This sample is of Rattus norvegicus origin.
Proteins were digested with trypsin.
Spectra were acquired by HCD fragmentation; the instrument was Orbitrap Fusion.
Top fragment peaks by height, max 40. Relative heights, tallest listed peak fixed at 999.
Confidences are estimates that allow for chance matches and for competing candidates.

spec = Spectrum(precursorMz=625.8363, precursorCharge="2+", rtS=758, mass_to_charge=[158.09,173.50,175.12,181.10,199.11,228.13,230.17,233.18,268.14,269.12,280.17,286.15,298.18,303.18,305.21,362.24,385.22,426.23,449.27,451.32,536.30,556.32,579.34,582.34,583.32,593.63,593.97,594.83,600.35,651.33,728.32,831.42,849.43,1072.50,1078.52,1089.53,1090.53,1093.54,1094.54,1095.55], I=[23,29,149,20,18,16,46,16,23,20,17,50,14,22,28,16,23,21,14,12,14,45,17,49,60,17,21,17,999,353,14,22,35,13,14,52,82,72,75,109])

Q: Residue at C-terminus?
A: Arginine, R.

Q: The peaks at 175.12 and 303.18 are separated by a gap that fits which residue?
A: With a residue mass of 128.06, glutamine (Q) matches the gap of 128.06.

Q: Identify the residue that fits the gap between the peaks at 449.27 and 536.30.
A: Difference 87.03, in line with serine (S) (residue mass 87.03).

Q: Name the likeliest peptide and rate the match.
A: [+304.2071]-GSSDPTVQR
Probability correct: 0.99

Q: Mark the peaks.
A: {"158.09": "y1-NH3", "175.12": "y1", "181.10": "internal PT-H2O", "199.11": "internal PT", "228.13": "internal VQ", "280.17": "internal PTV-H2O", "286.15": "y2-NH3", "298.18": "internal PTV", "303.18": "y2", "305.21": "intact tag", "362.24": "b1", "385.22": "y3-NH3", "426.23": "internal PTVQ", "449.27": "b2", "536.30": "b3", "582.34": "y5-H2O", "583.32": "y5-NH3", "600.35": "y5", "651.33": "b4", "831.42": "b6-H2O", "849.43": "b6"}

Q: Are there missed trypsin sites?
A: Missed cleavages: none.